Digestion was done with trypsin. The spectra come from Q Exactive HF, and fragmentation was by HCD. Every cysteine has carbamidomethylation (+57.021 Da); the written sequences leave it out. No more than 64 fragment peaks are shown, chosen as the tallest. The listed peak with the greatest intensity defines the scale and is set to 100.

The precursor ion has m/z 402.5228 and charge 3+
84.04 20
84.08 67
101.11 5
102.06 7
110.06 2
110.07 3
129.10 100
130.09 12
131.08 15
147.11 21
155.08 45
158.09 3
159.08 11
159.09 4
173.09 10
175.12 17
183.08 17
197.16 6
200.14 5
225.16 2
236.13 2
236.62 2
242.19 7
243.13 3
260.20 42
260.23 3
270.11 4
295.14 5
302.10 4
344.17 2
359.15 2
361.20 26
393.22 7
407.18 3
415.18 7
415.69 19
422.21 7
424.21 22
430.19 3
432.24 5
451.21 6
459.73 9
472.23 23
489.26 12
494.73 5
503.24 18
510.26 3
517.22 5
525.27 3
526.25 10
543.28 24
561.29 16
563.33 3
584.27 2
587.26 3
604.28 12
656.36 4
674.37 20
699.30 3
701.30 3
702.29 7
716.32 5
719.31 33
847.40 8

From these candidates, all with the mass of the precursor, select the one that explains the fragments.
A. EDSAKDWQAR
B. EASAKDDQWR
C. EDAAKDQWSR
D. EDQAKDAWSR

Answer B: EASAKDDQWR. Count of matched b and y ions: 1 for A, 10 for B, 1 for C and 1 for D.

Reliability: 99%
Annotated peaks: 84.04 -> immonium E-H2O, 84.08 -> immonium K-NH3, 101.11 -> immonium K, 102.06 -> a1, 158.09 -> y1-NH3, 159.09 -> immonium W, 173.09 -> a2, 175.12 -> y1, 183.08 -> b2-H2O, 236.62 -> y3-NH3++, 270.11 -> b3-H2O, 344.17 -> y2-NH3, 359.15 -> b4, 361.20 -> y2, 415.69 -> y6-NH3++, 424.21 -> y6++, 430.19 -> internal AKDD, 451.21 -> y7-NH3++, 459.73 -> y7++, 472.23 -> y3-NH3, 489.26 -> y3, 494.73 -> y8-NH3++, 503.24 -> y8++, 587.26 -> y4-NH3, 604.28 -> y4, 699.30 -> b7-H2O, 701.30 -> y5-H2O, 702.29 -> y5-NH3, 719.31 -> y5, 847.40 -> y6
Probable co-eluting peptide: KLEGDLK, charge 2, m/z 401.74; its peaks: 147.11 -> y1, 242.19 -> b2, 260.20 -> y2, 432.24 -> y4, 543.28 -> b5, 561.29 -> y5, 656.36 -> b6, 674.37 -> y6